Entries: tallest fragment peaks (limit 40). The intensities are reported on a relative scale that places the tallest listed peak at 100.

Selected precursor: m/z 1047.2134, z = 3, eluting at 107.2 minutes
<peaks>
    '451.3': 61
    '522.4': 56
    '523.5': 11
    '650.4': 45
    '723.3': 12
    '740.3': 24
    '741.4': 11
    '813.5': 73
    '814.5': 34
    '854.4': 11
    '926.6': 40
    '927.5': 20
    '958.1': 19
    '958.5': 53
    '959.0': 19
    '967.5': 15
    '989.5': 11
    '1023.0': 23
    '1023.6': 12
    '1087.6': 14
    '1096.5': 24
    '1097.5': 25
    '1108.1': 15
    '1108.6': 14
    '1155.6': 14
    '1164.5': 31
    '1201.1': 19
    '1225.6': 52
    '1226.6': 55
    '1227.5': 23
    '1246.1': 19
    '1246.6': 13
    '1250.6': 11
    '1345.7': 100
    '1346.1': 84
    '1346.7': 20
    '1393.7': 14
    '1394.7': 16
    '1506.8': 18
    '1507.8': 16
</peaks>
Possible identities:
1. NPNAMLVNLEEPLASTYQDILYQAK[TMTpro]: 0.99
Elemental formula: C134[13C]7H224N32[15N]2O44S
Calculated mass: 3138.6232 Da
Intensity explained: 59%
Bond coverage: 12 of 24
From protein: Ras GTPase-activating-like protein IQGAP1 (IQGAP1, P46940)
Residues: 242-266
Residues the ladder does not order: N1-L6, P12-A14, S15-I20
Annotation:
* 451.3 = y(1)
* 522.4 = y(2)
* 523.5 = y(2) 13C
* 650.4 = y(3)
* 723.3 = b(7)-NH3 or y(9)++
* 740.3 = b(7)
* 741.4 = b(7) 13C
* 813.5 = y(4)
* 814.5 = y(4) 13C
* 854.4 = b(8)
* 926.6 = y(5)
* 927.5 = y(5) 13C
* 958.5 = y(14)++
* 967.5 = b(9)
* 1023.0 = y(15)++
* 1087.6 = y(16)++
* 1096.5 = b(10)
* 1164.5 = b(21)++
* 1201.1 = y(18)++
* 1225.6 = b(11)
* 1250.6 = y(19)++
* 1506.8 = b(14)
* 1507.8 = b(14) 13C

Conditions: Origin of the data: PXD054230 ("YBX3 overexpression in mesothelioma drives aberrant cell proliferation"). The sample originates from Homo sapiens. Sample conditions: material: cultured cells; mixed conditions: mesothelioma patient-derived cell lines 7T, 8T, 13T and healthy primary control cells. Protease: trypsin. The spectra come from Orbitrap Fusion Lumos, and fragmentation was by CID. Fragment masses are of low resolution, good to about 0.5 m/z.